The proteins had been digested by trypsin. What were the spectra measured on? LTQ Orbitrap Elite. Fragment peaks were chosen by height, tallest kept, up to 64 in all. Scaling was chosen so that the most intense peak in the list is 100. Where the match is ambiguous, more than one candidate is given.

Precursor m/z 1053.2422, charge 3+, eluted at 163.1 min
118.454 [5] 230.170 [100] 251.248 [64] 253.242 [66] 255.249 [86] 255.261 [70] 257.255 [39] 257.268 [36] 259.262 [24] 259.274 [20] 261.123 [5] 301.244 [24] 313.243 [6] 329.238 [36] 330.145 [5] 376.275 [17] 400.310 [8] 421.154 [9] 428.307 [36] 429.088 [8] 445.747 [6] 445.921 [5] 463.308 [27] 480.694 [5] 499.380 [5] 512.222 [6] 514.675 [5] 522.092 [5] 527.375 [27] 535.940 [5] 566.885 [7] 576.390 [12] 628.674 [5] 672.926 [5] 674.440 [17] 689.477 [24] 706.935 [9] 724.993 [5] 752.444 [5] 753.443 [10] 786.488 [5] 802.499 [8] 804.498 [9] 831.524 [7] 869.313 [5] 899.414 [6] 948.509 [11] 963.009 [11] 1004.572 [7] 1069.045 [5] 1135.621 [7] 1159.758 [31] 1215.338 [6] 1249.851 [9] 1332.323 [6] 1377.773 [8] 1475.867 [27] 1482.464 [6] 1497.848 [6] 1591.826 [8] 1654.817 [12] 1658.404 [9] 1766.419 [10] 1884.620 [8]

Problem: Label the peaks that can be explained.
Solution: y1 376.275, y2 463.308, y3 576.390, y4 689.477, y5 804.498, y7 1004.572, y8 1135.621, y12 1654.817, b1 329.238, b2 428.307, b3 527.375, b4 674.440, b5 802.499, b6 1159.758, b9++ 752.444, y5-H2O 786.488, y13-NH3++ 899.414, b14-NH3++ 1069.045, a1 301.244, a2 400.310, a3 499.380, int(C(+57.02)PY) 421.154, cleaved tag 230.170

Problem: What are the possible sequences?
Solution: (+229.16)-VVVFQK(+229.16)PSC(+57.02)PYC(+57.02)VMAEDILSK(+229.16)
Confidence in the match: firm

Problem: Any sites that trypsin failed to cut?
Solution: Count: 0.

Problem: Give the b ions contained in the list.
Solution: b1, b2, b3, b4, b5, b6 and b9.

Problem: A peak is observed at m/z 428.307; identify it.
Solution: m/z 428.307: b2, the first 2 residues (VV), charge 1+.

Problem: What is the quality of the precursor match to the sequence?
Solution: Error +1.7 ppm vs. calculated m/z 1053.2404.